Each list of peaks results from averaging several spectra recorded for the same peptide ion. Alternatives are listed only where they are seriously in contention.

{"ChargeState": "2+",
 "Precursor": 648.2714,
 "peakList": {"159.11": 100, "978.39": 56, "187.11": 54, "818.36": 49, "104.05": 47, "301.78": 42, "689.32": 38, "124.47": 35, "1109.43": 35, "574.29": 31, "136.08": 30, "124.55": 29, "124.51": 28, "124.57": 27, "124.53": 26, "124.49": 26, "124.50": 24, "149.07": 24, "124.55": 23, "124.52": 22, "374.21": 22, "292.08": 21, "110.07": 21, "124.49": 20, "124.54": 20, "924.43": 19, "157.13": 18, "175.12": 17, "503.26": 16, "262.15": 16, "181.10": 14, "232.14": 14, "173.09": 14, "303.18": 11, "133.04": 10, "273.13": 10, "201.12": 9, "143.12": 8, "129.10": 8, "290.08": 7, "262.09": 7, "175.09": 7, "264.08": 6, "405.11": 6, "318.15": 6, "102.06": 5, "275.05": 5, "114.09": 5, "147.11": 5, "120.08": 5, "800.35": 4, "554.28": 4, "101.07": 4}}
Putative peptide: SVMC(+57.02)EDAEAAGR
Estimated confidence: 99%
Explained intensity: 51% | Backbone bonds with an ion: 10 of 11 | Protein: Aromatic-amino-acid aminotransferase (tyrB, P04693) | Residues: 260-271 | Residues the ladder does not order: S1-V2
Peak annotations:
  102.06 Imm-E
  104.05 Imm-M
  133.04 Imm-C(cam)
  159.11 a2
  175.12 y1
  187.11 b2
  232.14 y2
  262.09 internal C(+57.02)E-CO
  264.08 internal MC(+57.02)-CO
  290.08 internal C(+57.02)E
  292.08 internal MC(+57.02)
  303.18 y3
  318.15 b3
  374.21 y4
  405.11 internal C(+57.02)ED
  503.26 y5
  574.29 y6
  689.32 y7
  800.35 y8-H2O
  818.36 y8
  978.39 y9
  1109.43 y10

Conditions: Organism of origin: Escherichia coli. Peptides were fragmented with HCD.